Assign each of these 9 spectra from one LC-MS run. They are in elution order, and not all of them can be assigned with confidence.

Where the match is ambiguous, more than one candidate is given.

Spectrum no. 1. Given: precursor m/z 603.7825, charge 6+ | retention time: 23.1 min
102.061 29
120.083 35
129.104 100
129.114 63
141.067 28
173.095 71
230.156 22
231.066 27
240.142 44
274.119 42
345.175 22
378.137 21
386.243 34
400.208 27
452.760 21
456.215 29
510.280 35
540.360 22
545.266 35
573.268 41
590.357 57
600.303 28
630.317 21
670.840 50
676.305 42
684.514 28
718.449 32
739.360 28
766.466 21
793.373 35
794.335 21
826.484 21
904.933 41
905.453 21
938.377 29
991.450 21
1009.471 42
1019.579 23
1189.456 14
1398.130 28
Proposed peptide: no peptide assigned

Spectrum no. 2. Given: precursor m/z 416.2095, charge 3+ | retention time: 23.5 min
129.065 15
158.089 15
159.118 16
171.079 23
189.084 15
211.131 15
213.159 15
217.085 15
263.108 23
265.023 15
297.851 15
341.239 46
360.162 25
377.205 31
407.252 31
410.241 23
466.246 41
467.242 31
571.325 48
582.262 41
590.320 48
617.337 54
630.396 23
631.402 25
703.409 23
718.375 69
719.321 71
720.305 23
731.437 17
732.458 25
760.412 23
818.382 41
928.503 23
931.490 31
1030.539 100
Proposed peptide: TDVLVHDYER, probability 95%
Identified fragments:
129.065 15 (unassigned)
158.089 15 (y1-NH3)
159.118 16 (unassigned)
171.079 23 (unassigned)
189.084 15 (a2)
211.131 15 (unassigned)
213.159 15 (unassigned)
217.085 15 (b2)
263.108 23 (unassigned)
265.023 15 (unassigned)
297.851 15 (unassigned)
341.239 46 (unassigned)
360.162 25 (y5++)
377.205 31 (unassigned)
407.252 31 (unassigned)
410.241 23 (unassigned)
466.246 41 (y7++)
467.242 31 (y3)
571.325 48 (unassigned)
582.262 41 (y4)
590.320 48 (unassigned)
617.337 54 (unassigned)
630.396 23 (unassigned)
631.402 25 (unassigned)
703.409 23 (unassigned)
718.375 69 (unassigned)
719.321 71 (y5)
720.305 23 (unassigned)
731.437 17 (unassigned)
732.458 25 (unassigned)
760.412 23 (unassigned)
818.382 41 (y6)
928.503 23 (unassigned)
931.490 31 (y7)
1030.539 100 (y8)

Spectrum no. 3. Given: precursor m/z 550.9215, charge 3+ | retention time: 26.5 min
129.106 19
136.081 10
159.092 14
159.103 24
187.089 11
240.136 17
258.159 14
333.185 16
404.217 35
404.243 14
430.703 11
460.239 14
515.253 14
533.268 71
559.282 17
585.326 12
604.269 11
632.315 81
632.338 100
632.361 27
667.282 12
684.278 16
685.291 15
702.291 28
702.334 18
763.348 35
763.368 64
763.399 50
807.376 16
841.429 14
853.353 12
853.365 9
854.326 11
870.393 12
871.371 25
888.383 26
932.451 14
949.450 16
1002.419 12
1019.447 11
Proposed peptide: EKSDQNWMVEAGEK, probability 90%
Identified fragments:
129.106 19 (y1-H2O)
136.081 10 (unassigned)
159.092 14 (imm. W)
159.103 24 (unassigned)
187.089 11 (unassigned)
240.136 17 (b2-H2O)
258.159 14 (unassigned)
333.185 16 (y3)
404.217 35 (y4)
404.243 14 (unassigned)
430.703 11 (unassigned)
460.239 14 (unassigned)
515.253 14 (y5-H2O)
533.268 71 (y5)
559.282 17 (unassigned)
585.326 12 (unassigned)
604.269 11 (unassigned)
632.315 81 (y6)
632.338 100 (unassigned)
632.361 27 (unassigned)
667.282 12 (unassigned)
684.278 16 (b6-H2O)
685.291 15 (b6-NH3)
702.291 28 (b6)
702.334 18 (unassigned)
763.348 35 (unassigned)
763.368 64 (y7)
763.399 50 (unassigned)
807.376 16 (unassigned)
841.429 14 (unassigned)
853.353 12 (unassigned)
853.365 9 (unassigned)
854.326 11 (unassigned)
870.393 12 (b7-H2O)
871.371 25 (b7-NH3)
888.383 26 (b7)
932.451 14 (y8-NH3)
949.450 16 (y8)
1002.419 12 (b8-NH3)
1019.447 11 (b8)

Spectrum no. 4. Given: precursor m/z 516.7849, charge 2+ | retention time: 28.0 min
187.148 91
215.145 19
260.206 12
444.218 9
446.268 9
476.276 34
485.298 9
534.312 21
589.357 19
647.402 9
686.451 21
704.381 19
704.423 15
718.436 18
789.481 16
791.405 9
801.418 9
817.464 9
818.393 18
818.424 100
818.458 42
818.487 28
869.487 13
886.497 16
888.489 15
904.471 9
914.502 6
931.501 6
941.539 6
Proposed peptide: TLNDISLEK, probability 95%
Identified fragments:
187.148 91 (a2)
215.145 19 (b2)
260.206 12 (unassigned)
444.218 9 (b4)
446.268 9 (unassigned)
476.276 34 (y4)
485.298 9 (unassigned)
534.312 21 (unassigned)
589.357 19 (y5)
647.402 9 (unassigned)
686.451 21 (unassigned)
704.381 19 (y6)
704.423 15 (unassigned)
718.436 18 (unassigned)
789.481 16 (unassigned)
791.405 9 (unassigned)
801.418 9 (y7-NH3)
817.464 9 (unassigned)
818.393 18 (unassigned)
818.424 100 (y7)
818.458 42 (unassigned)
818.487 28 (unassigned)
869.487 13 (unassigned)
886.497 16 (unassigned)
888.489 15 (unassigned)
904.471 9 (unassigned)
914.502 6 (y8-NH3)
931.501 6 (y8)
941.539 6 (unassigned)

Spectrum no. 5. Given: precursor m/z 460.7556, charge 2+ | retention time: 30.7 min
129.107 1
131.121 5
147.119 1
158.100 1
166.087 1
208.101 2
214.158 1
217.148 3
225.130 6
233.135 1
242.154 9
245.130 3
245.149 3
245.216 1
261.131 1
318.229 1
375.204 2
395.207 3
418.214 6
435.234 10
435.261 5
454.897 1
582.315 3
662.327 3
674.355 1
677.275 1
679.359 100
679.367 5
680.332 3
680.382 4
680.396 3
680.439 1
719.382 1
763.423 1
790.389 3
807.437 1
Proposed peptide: IQPFPYR, probability 70%
Identified fragments:
129.107 1 (unassigned)
131.121 5 (unassigned)
147.119 1 (unassigned)
158.100 1 (y1-NH3)
166.087 1 (unassigned)
208.101 2 (unassigned)
214.158 1 (a2)
217.148 3 (unassigned)
225.130 6 (b2-NH3)
233.135 1 (int(PY-CO))
242.154 9 (b2)
245.130 3 (int(PF))
245.149 3 (unassigned)
245.216 1 (unassigned)
261.131 1 (int(PY))
318.229 1 (unassigned)
375.204 2 (unassigned)
395.207 3 (unassigned)
418.214 6 (y3-NH3)
435.234 10 (y3)
435.261 5 (unassigned)
454.897 1 (unassigned)
582.315 3 (y4)
662.327 3 (y5-NH3)
674.355 1 (unassigned)
677.275 1 (unassigned)
679.359 100 (y5)
679.367 5 (unassigned)
680.332 3 (unassigned)
680.382 4 (unassigned)
680.396 3 (unassigned)
680.439 1 (unassigned)
719.382 1 (unassigned)
763.423 1 (unassigned)
790.389 3 (y6-NH3)
807.437 1 (y6)

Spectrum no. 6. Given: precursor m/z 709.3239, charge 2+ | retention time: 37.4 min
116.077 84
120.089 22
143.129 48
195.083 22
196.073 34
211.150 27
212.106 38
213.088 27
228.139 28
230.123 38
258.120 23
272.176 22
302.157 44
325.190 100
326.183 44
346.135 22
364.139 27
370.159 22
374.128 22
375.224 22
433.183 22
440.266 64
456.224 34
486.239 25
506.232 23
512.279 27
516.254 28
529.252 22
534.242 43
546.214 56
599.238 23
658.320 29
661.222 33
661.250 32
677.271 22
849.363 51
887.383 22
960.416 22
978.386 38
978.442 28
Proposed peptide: AVMMTAEDEPLNP, probability 90%
Identified fragments:
116.077 84 (unassigned)
120.089 22 (unassigned)
143.129 48 (unassigned)
195.083 22 (unassigned)
196.073 34 (unassigned)
211.150 27 (unassigned)
212.106 38 (y2-H2O)
213.088 27 (y2-NH3)
228.139 28 (unassigned)
230.123 38 (y2)
258.120 23 (unassigned)
272.176 22 (unassigned)
302.157 44 (b3)
325.190 100 (y3-H2O)
326.183 44 (y3-NH3)
346.135 22 (unassigned)
364.139 27 (int(MMT))
370.159 22 (unassigned)
374.128 22 (int(EDE))
375.224 22 (unassigned)
433.183 22 (b4)
440.266 64 (y4)
456.224 34 (unassigned)
486.239 25 (unassigned)
506.232 23 (unassigned)
512.279 27 (unassigned)
516.254 28 (b5-H2O)
529.252 22 (unassigned)
534.242 43 (b5)
546.214 56 (unassigned)
599.238 23 (unassigned)
658.320 29 (unassigned)
661.222 33 (unassigned)
661.250 32 (unassigned)
677.271 22 (unassigned)
849.363 51 (b8)
887.383 22 (unassigned)
960.416 22 (b9-H2O)
978.386 38 (b9)
978.442 28 (unassigned)

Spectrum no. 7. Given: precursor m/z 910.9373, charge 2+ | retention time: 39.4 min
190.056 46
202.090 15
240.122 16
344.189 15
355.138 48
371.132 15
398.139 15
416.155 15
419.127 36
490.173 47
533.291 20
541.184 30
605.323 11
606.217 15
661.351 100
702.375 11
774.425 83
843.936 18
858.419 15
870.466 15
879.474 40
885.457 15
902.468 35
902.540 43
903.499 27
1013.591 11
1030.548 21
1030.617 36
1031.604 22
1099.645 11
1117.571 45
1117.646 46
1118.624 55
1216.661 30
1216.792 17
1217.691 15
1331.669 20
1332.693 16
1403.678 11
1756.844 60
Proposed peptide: [Acetyl]-M[Oxidation]NDADVSKQIQQMVR, probability 99%
Identified fragments:
190.056 46 (b1)
202.090 15 (unassigned)
240.122 16 (unassigned)
344.189 15 (unassigned)
355.138 48 (unassigned)
371.132 15 (unassigned)
398.139 15 (unassigned)
416.155 15 (unassigned)
419.127 36 (b3)
490.173 47 (b4)
533.291 20 (y4)
541.184 30 (unassigned)
605.323 11 (unassigned)
606.217 15 (unassigned)
661.351 100 (y5)
702.375 11 (unassigned)
774.425 83 (y6)
843.936 18 (unassigned)
858.419 15 (unassigned)
870.466 15 (unassigned)
879.474 40 (unassigned)
885.457 15 (y7-NH3)
902.468 35 (y7)
902.540 43 (unassigned)
903.499 27 (unassigned)
1013.591 11 (y8-NH3)
1030.548 21 (unassigned)
1030.617 36 (y8)
1031.604 22 (y8 M+1)
1099.645 11 (y9-H2O)
1117.571 45 (unassigned)
1117.646 46 (y9)
1118.624 55 (unassigned)
1216.661 30 (y10)
1216.792 17 (unassigned)
1217.691 15 (unassigned)
1331.669 20 (y11)
1332.693 16 (y11 M+1)
1403.678 11 (unassigned)
1756.844 60 (unassigned)

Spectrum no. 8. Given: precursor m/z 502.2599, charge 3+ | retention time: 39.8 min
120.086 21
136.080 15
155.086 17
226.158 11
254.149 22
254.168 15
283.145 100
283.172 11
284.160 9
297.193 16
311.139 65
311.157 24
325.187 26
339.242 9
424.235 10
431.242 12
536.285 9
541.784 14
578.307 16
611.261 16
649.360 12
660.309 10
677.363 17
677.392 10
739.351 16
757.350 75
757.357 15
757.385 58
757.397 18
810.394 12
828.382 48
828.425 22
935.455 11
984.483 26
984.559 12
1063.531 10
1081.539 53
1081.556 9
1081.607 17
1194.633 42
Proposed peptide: no peptide assigned

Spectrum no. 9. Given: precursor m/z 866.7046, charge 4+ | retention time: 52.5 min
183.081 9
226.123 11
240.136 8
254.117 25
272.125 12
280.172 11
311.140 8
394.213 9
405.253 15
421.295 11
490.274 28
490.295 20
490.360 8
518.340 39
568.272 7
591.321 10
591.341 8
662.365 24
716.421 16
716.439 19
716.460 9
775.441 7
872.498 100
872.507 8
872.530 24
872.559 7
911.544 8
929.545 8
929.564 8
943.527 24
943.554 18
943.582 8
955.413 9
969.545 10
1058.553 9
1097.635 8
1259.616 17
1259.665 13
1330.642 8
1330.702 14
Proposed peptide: [Acetyl]-ASAPTPPPLLPVTNPAPGSSPAAAGGSDAPIATPAFR, probability 90%
Identified fragments:
183.081 9 (unassigned)
226.123 11 (unassigned)
240.136 8 (int(PAA))
254.117 25 (b3-H2O)
272.125 12 (b3)
280.172 11 (unassigned)
311.140 8 (unassigned)
394.213 9 (unassigned)
405.253 15 (int(PPPL))
421.295 11 (unassigned)
490.274 28 (y4)
490.295 20 (unassigned)
490.360 8 (unassigned)
518.340 39 (unassigned)
568.272 7 (unassigned)
591.321 10 (y5)
591.341 8 (unassigned)
662.365 24 (y6)
716.421 16 (unassigned)
716.439 19 (unassigned)
716.460 9 (unassigned)
775.441 7 (y7)
872.498 100 (y8)
872.507 8 (unassigned)
872.530 24 (unassigned)
872.559 7 (unassigned)
911.544 8 (unassigned)
929.545 8 (unassigned)
929.564 8 (unassigned)
943.527 24 (y9)
943.554 18 (unassigned)
943.582 8 (unassigned)
955.413 9 (unassigned)
969.545 10 (b10-H2O)
1058.553 9 (y10)
1097.635 8 (unassigned)
1259.616 17 (y13)
1259.665 13 (unassigned)
1330.642 8 (unassigned)
1330.702 14 (y14)

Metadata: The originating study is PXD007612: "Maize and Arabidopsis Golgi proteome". Species in the dataset: Arabidopsis thaliana and Zea mays. The study compares the proteomes of ER and Golgi membranes isolated by flotation centrifugation from etiolated maize coleoptiles and young Arabidopsis leaves, focusing on cell wall synthesis enzymes. Maize Golgi membranes were further separated by free-flow electrophoresis into fractions to examine how the proteins are distributed across them. Enzymatic digestion was performed using trypsin. The instrument in this experiment was TripleTOF 5600.